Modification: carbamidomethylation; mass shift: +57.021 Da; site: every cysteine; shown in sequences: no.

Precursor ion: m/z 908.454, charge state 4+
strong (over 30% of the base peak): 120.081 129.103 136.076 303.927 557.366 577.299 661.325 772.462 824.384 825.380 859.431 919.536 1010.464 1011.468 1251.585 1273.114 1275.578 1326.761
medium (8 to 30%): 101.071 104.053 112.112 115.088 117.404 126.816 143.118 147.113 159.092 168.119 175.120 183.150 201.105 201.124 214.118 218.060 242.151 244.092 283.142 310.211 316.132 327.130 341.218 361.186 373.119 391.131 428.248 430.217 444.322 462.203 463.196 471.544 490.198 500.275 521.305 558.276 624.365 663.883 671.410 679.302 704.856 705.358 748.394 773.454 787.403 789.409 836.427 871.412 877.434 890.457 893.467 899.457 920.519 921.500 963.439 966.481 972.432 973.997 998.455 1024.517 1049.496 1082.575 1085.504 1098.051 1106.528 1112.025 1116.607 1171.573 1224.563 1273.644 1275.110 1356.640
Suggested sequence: VKFSDPGQPMSFVLEFHFEPNDYFTNPVLTK, probable
Mods: none; Elemental formula: C171H244N38O48S; Calculated monoisotopic mass: 3629.7541 Da; Intensity explained: 38%; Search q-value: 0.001; Species: Mus musculus; Residues whose order the peaks leave open: V1-D5, P6-Q8, P9-F12, V13-L14, E15-E19, P20-D22, P27-T30
Marked peaks: {"y1": 147.113, "y5": 557.366, "y6": 671.410, "y7": 772.462, "y8": 919.536, "y9": 1082.575, "y12(2+)": 704.856, "y17(2+)": 1049.496, "b5": 577.299, "b8": 859.431, "b8(2+)": 430.217, "b12(2+)": 661.325, "b19(2+)": 1112.025, "b22(2+)": 1275.110, "b23(2+)": 1356.640, "y1-H2O": 129.103, "internal-PGQ": 283.142, "internal-PVL": 310.211, "internal-PMS": 316.132, "internal-PND": 327.130, "internal-PNDY": 490.198, "imm Q": 101.071, "imm M": 104.053, "imm F": 120.081, "imm Y": 136.076, "y12(2+) 13C": 705.358}

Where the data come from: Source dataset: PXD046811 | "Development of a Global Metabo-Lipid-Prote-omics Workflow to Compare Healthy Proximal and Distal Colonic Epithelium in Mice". Sample origin: Mus musculus. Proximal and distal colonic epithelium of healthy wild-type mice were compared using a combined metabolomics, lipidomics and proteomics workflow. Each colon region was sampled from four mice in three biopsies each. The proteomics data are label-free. Conditions of this sample: genotype: wild type; health: healthy. Digestion was done with trypsin. For these measurements the instrument was Q Exactive HF-X and fragmentation was done by HCD.